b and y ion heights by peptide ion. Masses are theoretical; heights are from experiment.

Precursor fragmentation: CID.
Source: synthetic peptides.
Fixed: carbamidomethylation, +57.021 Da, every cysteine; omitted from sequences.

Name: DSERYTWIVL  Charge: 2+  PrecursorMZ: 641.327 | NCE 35
[203.066,1] [b2]
[231.170,6] [y2]
[326.140,1] [b5(2+)]
[332.109,1] [b3]
[344.254,2] [y3]
[469.704,2] [b7(2+)]
[488.210,1] [b4]
[526.246,26] [b8(2+)]
[530.334,3] [y4]
[540.298,1] [y8(2+)]
[575.780,100] [b9(2+)]
[583.814,5] [y9(2+)]
[631.381,1] [y5]
[651.273,1] [b5]
[752.321,4] [b6]
[794.445,1] [y6]
[938.400,10] [b7]
[950.546,1] [y7]
[1051.484,27] [b8]
[1079.588,1] [y8]
[1150.553,2] [b9]
[1166.620,1] [y9]

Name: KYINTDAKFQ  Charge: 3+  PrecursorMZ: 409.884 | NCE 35
[146.586,1] [b2(2+)]
[147.076,6] [y1]
[203.128,1] [b3(2+)]
[211.624,1] [y3(2+)]
[247.142,9] [y4(2+)]
[260.150,2] [b4(2+)]
[292.166,9] [b2]
[294.145,14] [y2]
[304.656,13] [y5(2+)]
[310.674,18] [b5(2+)]
[355.179,12] [y6(2+)]
[368.187,49] [b6(2+)]
[403.706,1] [b7(2+)]
[405.250,1] [b3]
[422.240,25] [y3]
[467.753,2] [b8(2+)]
[468.743,2] [y8(2+)]
[493.277,100] [y4]
[519.293,27] [b4]
[541.287,27] [b9(2+)]
[550.275,2] [y9(2+)]
[608.304,22] [y5]
[620.340,6] [b5]
[709.352,1] [y6]
[735.367,2] [b6]
[806.404,1] [b7]
[823.394,1] [y7]
[936.479,1] [y8]

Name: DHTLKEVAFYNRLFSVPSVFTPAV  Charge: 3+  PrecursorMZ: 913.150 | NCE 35
[286.176,11] [y3]
[298.164,1] [b5(2+)]
[354.141,1] [b3]
[387.224,13] [y4]
[412.219,2] [b7(2+)]
[447.738,2] [b8(2+)]
[467.225,1] [b4]
[521.272,2] [b9(2+)]
[534.292,5] [y5]
[595.320,6] [b5]
[633.361,5] [y6]
[710.403,12] [y13(2+)]
[720.393,14] [y7]
[724.362,25] [b6]
[737.875,10] [b12(2+)]
[767.425,10] [y14(2+)]
[794.418,15] [b13(2+)]
[817.445,73] [y8]
[823.431,19] [b7]
[867.952,36] [b14(2+)]
[894.468,80] [b8]
[916.514,1] [y9]
[922.491,5] [y16(2+)]
[958.009,2] [y17(2+)]
[961.002,89] [b16(2+)]
[1003.546,7] [y10]
[1007.543,7] [y18(2+)]
[1009.528,10] [b17(2+)]
[1041.536,35] [b9]
[1053.044,6] [b18(2+)]
[1102.579,48] [b19(2+)]
[1192.654,4] [y21(2+)]
[1204.600,6] [b10]
[1226.637,100] [b21(2+)]
[1263.698,4] [y12]
[1275.163,10] [b22(2+)]
[1310.682,3] [b23(2+)]
[1311.708,7] [y23(2+)]
[1318.643,2] [b11]
[1419.799,1] [y13]
[1474.744,1] [b12]
[1587.828,1] [b13]
[1920.997,1] [b16]

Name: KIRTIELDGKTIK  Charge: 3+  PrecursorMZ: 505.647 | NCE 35
[147.113,7] [y1]
[181.126,1] [y3(2+)]
[242.186,7] [b2]
[245.173,1] [y4(2+)]
[250.171,1] [b4(2+)]
[260.197,6] [y2]
[273.684,17] [y5(2+)]
[306.713,5] [b5(2+)]
[331.198,7] [y6(2+)]
[361.245,9] [y3]
[371.235,11] [b6(2+)]
[387.740,36] [y7(2+)]
[398.287,8] [b3]
[427.777,29] [b7(2+)]
[452.261,7] [y8(2+)]
[485.290,55] [b8(2+)]
[489.340,20] [y4]
[546.361,27] [y5]
[559.327,8] [y10(2+)]
[577.848,19] [b10(2+)]
[612.419,10] [b5]
[628.372,17] [b11(2+)]
[637.377,21] [y11(2+)]
[661.388,39] [y6]
[684.914,44] [b12(2+)]
[693.919,100] [y12(2+)]
[741.462,18] [b6]
[774.472,21] [y7]
[854.546,5] [b7]
[903.515,4] [y8]
[969.573,6] [b8]
[1016.599,1] [y9]
[1026.594,2] [b9]
[1117.646,1] [y10]
[1154.689,1] [b10]

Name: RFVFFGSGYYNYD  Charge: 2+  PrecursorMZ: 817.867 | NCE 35
[297.108,9] [y2]
[304.177,1] [b2]
[403.245,14] [b3]
[411.151,5] [y3]
[421.221,1] [b7(2+)]
[449.732,1] [b8(2+)]
[531.264,1] [b9(2+)]
[550.314,18] [b4]
[574.214,11] [y4]
[612.795,4] [b10(2+)]
[669.817,15] [b11(2+)]
[697.382,32] [b5]
[737.278,28] [y5]
[751.349,100] [b12(2+)]
[754.404,10] [b6]
[794.299,7] [y6]
[841.436,16] [b7]
[881.331,4] [y7]
[898.457,6] [b8]
[938.353,19] [y8]
[1061.520,38] [b9]
[1085.421,15] [y9]
[1224.584,29] [b10]
[1232.490,16] [y10]
[1331.558,1] [y11]
[1338.627,28] [b11]
[1478.626,1] [y12]
[1501.690,1] [b12]

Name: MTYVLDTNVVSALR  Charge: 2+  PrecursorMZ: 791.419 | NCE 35
[233.095,1] [b2]
[288.203,5] [y2]
[359.240,11] [y3]
[396.159,13] [b3]
[430.253,1] [y8(2+)]
[446.272,52] [y4]
[495.227,22] [b4]
[544.309,2] [y10(2+)]
[545.341,38] [y5]
[593.843,1] [y11(2+)]
[608.311,17] [b5]
[644.409,13] [y6]
[675.375,25] [y12(2+)]
[723.338,11] [b6]
[725.899,2] [y13(2+)]
[758.452,22] [y7]
[824.386,7] [b7]
[859.500,35] [y8]
[938.429,5] [b8]
[974.527,100] [y9]
[1037.497,19] [b9]
[1087.611,94] [y10]
[1136.566,26] [b10]
[1186.679,20] [y11]
[1223.598,7] [b11]
[1294.635,3] [b12]
[1349.742,5] [y12]
[1407.719,11] [b13]
[1450.790,1] [y13]

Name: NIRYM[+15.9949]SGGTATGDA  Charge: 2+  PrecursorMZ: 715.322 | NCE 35
[205.082,1] [y2]
[228.134,4] [b2]
[262.103,3] [y3]
[363.151,20] [y4]
[384.235,24] [b3]
[419.697,1] [b7(2+)]
[434.188,12] [y5]
[448.208,1] [b8(2+)]
[534.251,12] [b10(2+)]
[535.236,5] [y6]
[547.299,8] [b4]
[584.774,45] [b11(2+)]
[592.257,12] [y7]
[613.285,14] [b12(2+)]
[649.279,10] [y8]
[658.301,6] [y13(2+)]
[670.799,100] [b13(2+)]
[694.334,36] [b5]
[736.311,20] [y9]
[781.366,16] [b6]
[838.388,12] [b7]
[883.346,6] [y10]
[895.409,10] [b8]
[996.457,31] [b9]
[1046.410,29] [y11]
[1067.494,65] [b10]
[1168.542,18] [b11]
[1202.511,23] [y12]
[1225.563,3] [b12]
[1315.595,1] [y13]

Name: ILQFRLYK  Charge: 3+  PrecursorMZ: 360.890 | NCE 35
[147.113,1] [y1]
[155.592,1] [y2(2+)]
[227.175,10] [b2]
[290.184,1] [y4(2+)]
[310.176,1] [y2]
[329.705,1] [b5(2+)]
[355.234,1] [b3]
[363.719,1] [y5(2+)]
[386.247,1] [b6(2+)]
[423.260,1] [y3]
[427.748,72] [y6(2+)]
[467.779,1] [b7(2+)]
[484.290,100] [y7(2+)]
[502.302,1] [b4]
[579.361,1] [y4]
[658.404,1] [b5]
[726.430,1] [y5]
[771.488,1] [b6]

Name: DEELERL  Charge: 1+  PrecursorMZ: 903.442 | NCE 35
[288.203,5] [y2]
[374.119,4] [b3]
[417.246,4] [y3]
[487.203,3] [b4]
[530.330,16] [y4]
[616.246,3] [b5]
[659.372,28] [y5]
[772.347,26] [b6]
[788.415,100] [y6]

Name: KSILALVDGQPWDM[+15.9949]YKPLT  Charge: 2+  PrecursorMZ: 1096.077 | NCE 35
[329.218,1] [b3]
[330.202,4] [y3]
[442.302,5] [b4]
[449.274,1] [b9(2+)]
[458.297,7] [y4]
[513.303,11] [b10(2+)]
[513.340,11] [b5]
[621.361,3] [y5]
[626.424,19] [b6]
[654.869,1] [b12(2+)]
[676.321,1] [y11(2+)]
[712.383,2] [b13(2+)]
[725.492,36] [b7]
[733.835,1] [y12(2+)]
[768.396,18] [y6]
[783.369,1] [y13(2+)]
[785.900,2] [b14(2+)]
[840.519,70] [b8]
[867.432,6] [b15(2+)]
[875.429,1] [y15(2+)]
[883.423,11] [y7]
[897.540,9] [b9]
[931.971,20] [y16(2+)]
[980.006,3] [b17(2+)]
[988.514,1] [y17(2+)]
[1025.599,100] [b10]
[1032.030,1] [y18(2+)]
[1036.548,40] [b18(2+)]
[1069.502,2] [y8]
[1122.652,3] [b11]
[1166.555,74] [y9]
[1294.614,2] [y10]
[1308.731,14] [b12]
[1351.635,58] [y11]
[1423.758,24] [b13]
[1466.662,31] [y12]
[1565.730,15] [y13]
[1570.793,5] [b14]
[1678.815,9] [y14]
[1733.857,9] [b15]
[1749.852,6] [y15]
[1861.952,12] [b16]
[1862.936,21] [y16]
[1959.004,1] [b17]
[1976.020,1] [y17]

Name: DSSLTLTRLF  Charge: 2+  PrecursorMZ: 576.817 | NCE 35
[166.086,7] [y1]
[279.170,1] [y2]
[325.205,1] [y5(2+)]
[375.729,4] [y6(2+)]
[437.735,2] [b8(2+)]
[504.230,18] [b5]
[519.303,2] [y9(2+)]
[536.319,73] [y4]
[617.314,21] [b6]
[649.403,53] [y5]
[718.362,16] [b7]
[750.451,90] [y6]
[863.535,12] [y7]
[874.463,87] [b8]
[950.567,6] [y8]
[987.547,100] [b9]
[1037.599,1] [y9]